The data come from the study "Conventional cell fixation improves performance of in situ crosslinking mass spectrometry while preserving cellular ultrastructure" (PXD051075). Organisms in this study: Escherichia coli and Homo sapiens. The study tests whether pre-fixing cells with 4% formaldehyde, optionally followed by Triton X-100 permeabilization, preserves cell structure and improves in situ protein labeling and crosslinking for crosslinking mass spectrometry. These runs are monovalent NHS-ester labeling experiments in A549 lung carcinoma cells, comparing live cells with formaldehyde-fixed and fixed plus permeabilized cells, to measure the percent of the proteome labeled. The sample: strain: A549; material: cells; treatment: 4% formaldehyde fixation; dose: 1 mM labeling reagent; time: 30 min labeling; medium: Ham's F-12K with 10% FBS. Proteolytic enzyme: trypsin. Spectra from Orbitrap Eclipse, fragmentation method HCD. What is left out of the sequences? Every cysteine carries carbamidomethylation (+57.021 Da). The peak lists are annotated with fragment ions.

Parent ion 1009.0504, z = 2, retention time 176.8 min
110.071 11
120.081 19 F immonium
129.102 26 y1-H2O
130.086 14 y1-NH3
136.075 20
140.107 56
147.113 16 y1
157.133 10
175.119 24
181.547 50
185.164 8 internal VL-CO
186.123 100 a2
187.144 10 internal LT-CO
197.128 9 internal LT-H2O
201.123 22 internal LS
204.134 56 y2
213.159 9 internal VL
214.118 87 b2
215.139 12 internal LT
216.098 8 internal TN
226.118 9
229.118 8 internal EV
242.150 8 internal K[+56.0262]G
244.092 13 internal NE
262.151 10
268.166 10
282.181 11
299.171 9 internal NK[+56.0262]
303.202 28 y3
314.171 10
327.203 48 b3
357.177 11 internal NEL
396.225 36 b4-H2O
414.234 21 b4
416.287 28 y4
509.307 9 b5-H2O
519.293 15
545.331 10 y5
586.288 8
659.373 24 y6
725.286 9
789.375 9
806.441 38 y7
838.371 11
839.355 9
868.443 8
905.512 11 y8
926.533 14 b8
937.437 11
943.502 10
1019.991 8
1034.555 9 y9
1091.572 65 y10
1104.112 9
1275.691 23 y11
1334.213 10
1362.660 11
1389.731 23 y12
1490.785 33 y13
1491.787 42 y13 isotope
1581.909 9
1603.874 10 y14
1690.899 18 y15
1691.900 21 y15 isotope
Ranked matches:
1) NVLSLTNK[+56.0262]GEVFNELVGK 0.90
Formula: C90H149N23O29 | Cleavages seen: 16 of 17 | Protein's organism: Homo sapiens | Precursor neutral mass: 2016.086 Da | Residues the ladder does not order: N1-V2